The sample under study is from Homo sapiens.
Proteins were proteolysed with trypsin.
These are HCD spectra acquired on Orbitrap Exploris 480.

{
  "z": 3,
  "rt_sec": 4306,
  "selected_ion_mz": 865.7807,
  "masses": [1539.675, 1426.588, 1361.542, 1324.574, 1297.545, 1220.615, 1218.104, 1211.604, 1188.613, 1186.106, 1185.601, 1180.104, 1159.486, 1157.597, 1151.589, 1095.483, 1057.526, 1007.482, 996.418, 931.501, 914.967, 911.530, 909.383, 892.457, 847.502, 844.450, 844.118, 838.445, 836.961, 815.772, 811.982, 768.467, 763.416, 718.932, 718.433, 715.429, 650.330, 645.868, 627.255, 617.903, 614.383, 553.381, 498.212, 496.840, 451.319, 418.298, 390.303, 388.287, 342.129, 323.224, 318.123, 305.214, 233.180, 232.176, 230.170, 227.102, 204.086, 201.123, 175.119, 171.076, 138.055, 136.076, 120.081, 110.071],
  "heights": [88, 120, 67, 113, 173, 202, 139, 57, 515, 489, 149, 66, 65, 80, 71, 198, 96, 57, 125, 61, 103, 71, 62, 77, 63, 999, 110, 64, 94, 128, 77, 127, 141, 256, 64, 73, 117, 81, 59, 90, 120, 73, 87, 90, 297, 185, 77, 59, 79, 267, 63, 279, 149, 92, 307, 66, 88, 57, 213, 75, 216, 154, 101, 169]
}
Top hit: not identified
Neutral mass: 2594.320 Da